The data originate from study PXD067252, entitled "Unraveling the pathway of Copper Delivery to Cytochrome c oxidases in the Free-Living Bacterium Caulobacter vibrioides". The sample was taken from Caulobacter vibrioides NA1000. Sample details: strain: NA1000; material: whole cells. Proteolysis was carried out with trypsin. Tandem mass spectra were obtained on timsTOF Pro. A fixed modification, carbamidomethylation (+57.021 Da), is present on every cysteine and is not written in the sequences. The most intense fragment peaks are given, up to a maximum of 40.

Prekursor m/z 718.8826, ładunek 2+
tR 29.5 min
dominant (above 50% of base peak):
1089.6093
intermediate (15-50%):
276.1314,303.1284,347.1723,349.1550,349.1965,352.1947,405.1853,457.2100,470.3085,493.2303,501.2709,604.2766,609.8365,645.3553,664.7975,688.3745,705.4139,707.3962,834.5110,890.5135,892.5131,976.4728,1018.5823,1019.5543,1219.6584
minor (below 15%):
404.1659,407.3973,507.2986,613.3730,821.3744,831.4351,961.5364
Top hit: FAEAGAGKVLSGMAK
Estimated confidence: 99%
Modified residues: none | Molecular formula: C63H105N17O19S | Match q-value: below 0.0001 | From protein: Malonyl CoA-acyl carrier protein transacylase (CCNA_01746, A0A0H3C853) | Organism: Caulobacter vibrioides | Measured neutral mass: 1435.751 Da
Annotated peaks: y3 349.1965; y7 705.4139; y9 890.5135; y10 961.5364; y11 1018.5823; y12 1089.6093; y13^2 609.8365; y14^2 645.3553; b7 604.2766; b9 831.4351; y7-NH3 688.3745; y11-NH3^2 501.2709